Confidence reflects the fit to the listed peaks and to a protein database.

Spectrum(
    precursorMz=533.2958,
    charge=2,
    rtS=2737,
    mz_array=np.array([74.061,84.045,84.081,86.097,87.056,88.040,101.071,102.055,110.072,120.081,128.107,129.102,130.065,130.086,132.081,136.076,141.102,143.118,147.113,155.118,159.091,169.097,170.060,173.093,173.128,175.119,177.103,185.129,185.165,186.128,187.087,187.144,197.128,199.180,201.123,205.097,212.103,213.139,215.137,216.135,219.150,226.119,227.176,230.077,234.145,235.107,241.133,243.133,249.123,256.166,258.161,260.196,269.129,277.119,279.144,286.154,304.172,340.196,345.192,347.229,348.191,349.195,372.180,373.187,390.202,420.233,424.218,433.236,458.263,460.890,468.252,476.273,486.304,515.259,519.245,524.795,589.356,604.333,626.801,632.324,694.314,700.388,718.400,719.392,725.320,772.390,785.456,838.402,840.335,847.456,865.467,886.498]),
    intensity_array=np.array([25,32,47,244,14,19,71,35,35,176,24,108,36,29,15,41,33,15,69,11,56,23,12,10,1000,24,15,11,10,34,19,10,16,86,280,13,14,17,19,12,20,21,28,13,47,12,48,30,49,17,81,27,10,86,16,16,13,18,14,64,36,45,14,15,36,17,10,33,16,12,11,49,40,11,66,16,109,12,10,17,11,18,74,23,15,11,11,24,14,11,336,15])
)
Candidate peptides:
#1 TVFEIELSK: 0.99
Modified residues: none | Formula: C49H80N10O16 | Calculated monoisotopic mass: 1064.5754 Da | Error: +1.6 ppm | From protein: Titin (PSYICH_LOCUS13790, A0A9P0D7V0) | Organism: Psylliodes chrysocephalus | Measured neutral mass: 1064.577 Da
Ions assigned: a1+ at 74.061, imm E-H2O at 84.045, imm K-NH3 at 84.081, imm L/I at 86.097, imm E at 102.055, imm F at 120.081, y1-H2O+ at 129.102, y1-NH3+ at 130.086, y1+ at 147.113, a2+ at 173.128, b2+ at 201.123, int EI-CO at 215.137, y2-H2O+ at 216.135, y2+ at 234.145, int EI at 243.133, int FE-CO at 249.123, int FE at 277.119, y3+ at 347.229, b3+ at 348.191, int EIE at 372.180, int FEI at 390.202, y7++ at 433.236, y4-H2O+ at 458.263, y4+ at 476.273, int FEIE at 519.245, y5+ at 589.356, y6-H2O+ at 700.388, y6+ at 718.400, y7-H2O+ at 847.456, y7+ at 865.467

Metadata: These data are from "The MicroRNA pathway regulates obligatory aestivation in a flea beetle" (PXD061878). Sample: Psylliodes chrysocephalus. Sample conditions: material: whole body, adult females (pool of 4). Enzyme used for proteolysis: trypsin. The measurements used Q Exactive as the mass spectrometer and HCD for fragmentation.